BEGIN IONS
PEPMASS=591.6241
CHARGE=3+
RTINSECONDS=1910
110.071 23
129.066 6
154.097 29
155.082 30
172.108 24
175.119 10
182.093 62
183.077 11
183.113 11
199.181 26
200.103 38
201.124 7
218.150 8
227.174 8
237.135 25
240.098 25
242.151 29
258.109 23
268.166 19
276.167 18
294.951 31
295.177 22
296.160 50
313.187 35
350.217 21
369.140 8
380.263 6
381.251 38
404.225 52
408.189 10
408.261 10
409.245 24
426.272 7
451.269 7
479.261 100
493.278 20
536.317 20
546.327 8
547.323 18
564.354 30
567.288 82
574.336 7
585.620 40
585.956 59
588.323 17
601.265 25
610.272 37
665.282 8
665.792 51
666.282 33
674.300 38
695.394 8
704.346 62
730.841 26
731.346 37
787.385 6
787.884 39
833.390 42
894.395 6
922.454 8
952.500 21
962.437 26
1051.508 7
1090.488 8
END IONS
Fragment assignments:
mz,ion
175.119,y1+
276.167,y2+
404.225,y3+
567.288,y4+
704.346,y5+
833.390,y6+
962.437,y7+
1090.488,y8+
610.272,y9++
674.300,y10++
730.841,y11++
787.385,y12++
200.103,b2+
313.187,b3+
426.272,b4+
408.189,y6-H2O++
601.265,y9-H2O++
665.792,y10-NH3++
182.093,b2-H2O+
183.077,b2-NH3+
295.177,b3-H2O+
296.160,b3-NH3+
408.261,b4-H2O+
409.245,b4-NH3+
536.317,b5-H2O+
1051.508,b9-H2O+
172.108,a2+
585.620,prec-H2O+++
199.181,internal LL-CO
227.174,internal LL
240.098,internal QE-H2O
242.151,internal LQ
258.109,internal QE
110.071,imm(H)
585.956,prec-H2O+++ 13C
731.346,y11++ 13C
Candidate peptides:
1) QALLQEQEEHYQTR (99%)
Calculated mass: 1771.8489 Da
Share of listed intensity explained: 65%
Observed mass: 1771.850 Da
Order taken from the database: Q1-A2

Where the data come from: The sample comes from Homo sapiens. How were the ions fragmented? By HCD.